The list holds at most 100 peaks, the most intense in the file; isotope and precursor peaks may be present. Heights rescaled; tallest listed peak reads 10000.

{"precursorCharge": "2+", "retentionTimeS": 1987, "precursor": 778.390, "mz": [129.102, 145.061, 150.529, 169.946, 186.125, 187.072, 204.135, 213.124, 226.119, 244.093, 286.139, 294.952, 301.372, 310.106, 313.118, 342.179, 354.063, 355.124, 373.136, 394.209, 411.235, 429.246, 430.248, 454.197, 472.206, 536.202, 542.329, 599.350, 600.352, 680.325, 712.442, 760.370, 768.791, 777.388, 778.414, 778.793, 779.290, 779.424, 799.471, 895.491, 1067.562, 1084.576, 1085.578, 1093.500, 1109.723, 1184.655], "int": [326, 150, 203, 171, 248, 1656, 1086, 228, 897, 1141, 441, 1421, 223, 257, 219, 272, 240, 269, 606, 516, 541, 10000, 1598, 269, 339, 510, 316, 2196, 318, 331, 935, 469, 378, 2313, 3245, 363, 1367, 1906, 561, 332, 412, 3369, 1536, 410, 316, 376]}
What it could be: {"GEGEVGNNSLGLPQGK": 0.99}
Modified residues: none
Elemental formula: C64H106N20O25
Theoretical neutral mass: 1554.7638 Da
Matched intensity: 63%
Backbone bonds with an ion: 10 of 15
Taxon: Homo sapiens
Observed mass: 1554.765 Da
Order not shown by the fragments: G1-E2, G6-N8, P13-Q14, G15-K16
Explained peaks:
129.102: y(1)-H2O
186.125: y(2)-H2O
187.072: b(2)
204.135: y(2)
226.119: int(PQ)
244.093: b(3)
286.139: int(GEV)
355.124: b(4)-H2O
373.136: b(4)
411.235: y(4)-H2O
429.246: y(4)
430.248: y(4) M+1
454.197: b(5)-H2O
472.206: b(5)
542.329: y(5)
599.350: y(6)
600.352: y(6) M+1
712.442: y(7)
799.471: y(8)
1084.576: y(11)
1085.578: y(11) M+1

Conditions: Sample: Homo sapiens. The fragmentation method was HCD.